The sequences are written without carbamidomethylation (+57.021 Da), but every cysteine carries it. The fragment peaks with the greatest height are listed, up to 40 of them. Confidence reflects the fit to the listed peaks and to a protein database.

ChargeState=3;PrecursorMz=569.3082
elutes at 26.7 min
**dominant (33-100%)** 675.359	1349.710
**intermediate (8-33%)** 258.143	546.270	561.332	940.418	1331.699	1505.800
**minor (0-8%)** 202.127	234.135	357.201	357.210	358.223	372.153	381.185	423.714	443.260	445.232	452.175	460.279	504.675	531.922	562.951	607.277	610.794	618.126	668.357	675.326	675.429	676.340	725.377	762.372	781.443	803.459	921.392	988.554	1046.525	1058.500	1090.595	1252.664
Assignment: TVGVPYTADQITNAKK, probable, 90%
Elemental formula: C75H124N20O25; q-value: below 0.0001; Protein match: Cytochrome cbb3 oxidase, cytochrome c subunit ccoO (ccoO, A0A0H3C6N3); Protein positions: 165-180
Annotated peaks:
460.279,y4
561.332,y5
988.554,y9
1252.664,y11
1349.710,y12
675.359,y12++
1505.800,y14
258.143,b3
357.210,b4
443.260,y4-NH3
1331.699,y12-H2O

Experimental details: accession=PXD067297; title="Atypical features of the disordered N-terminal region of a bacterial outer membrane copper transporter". Origin (species): Caulobacter vibrioides NA1000. Sample details: strain: NA1000; medium: PYE. Digestion enzyme: trypsin. Spectra were acquired on timsTOF Pro.